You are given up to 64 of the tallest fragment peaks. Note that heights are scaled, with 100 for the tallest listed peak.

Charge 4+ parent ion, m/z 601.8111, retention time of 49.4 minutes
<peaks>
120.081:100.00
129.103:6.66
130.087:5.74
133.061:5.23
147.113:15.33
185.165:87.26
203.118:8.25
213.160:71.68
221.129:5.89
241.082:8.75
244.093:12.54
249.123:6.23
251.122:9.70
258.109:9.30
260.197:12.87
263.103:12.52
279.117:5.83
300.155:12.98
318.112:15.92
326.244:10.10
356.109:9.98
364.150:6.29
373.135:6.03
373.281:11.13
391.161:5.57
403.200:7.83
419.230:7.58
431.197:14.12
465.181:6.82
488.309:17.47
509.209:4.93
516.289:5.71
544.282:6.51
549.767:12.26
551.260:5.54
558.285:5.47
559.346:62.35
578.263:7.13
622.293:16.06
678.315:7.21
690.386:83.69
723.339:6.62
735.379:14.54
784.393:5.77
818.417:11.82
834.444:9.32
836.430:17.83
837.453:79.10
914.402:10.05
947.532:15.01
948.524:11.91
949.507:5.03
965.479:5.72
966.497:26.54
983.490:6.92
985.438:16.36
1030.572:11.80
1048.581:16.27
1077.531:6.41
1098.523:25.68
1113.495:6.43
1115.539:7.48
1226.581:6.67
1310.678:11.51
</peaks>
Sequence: IVIAGNHELTFDQEFMADLIK [very high, 99%]
Elemental formula: C109H170N26O33S; Explained intensity: 75%; Organism: Homo sapiens
Assignments:
y1	147.113
y2	260.197
y3	373.281
y4	488.309
y5	559.346
y6	690.386
y7	837.453
y7++	419.230
y8	966.497
b2	213.160
b3	326.244
b8	834.444
b9	947.532
b10	1048.581
b12	1310.678
b14++	784.393
y1-H2O	129.103
y1-NH3	130.087
y9-NH3	1077.531
b10-H2O	1030.572
a2	185.165
internal TF-CO	221.129
internal DQ	244.093
internal TF	249.123
internal FM-CO	251.122
internal QE	258.109
internal FD	263.103
internal FM	279.117
internal ADL	300.155
internal MAD	318.112
internal TFD	364.150
internal DQE	373.135
internal FDQ	391.161
internal MADL	431.197
internal FMAD	465.181
imm(F)	120.081

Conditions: Material from Homo sapiens was analysed. Digestion was done with trypsin. Acquired with HCD fragmentation.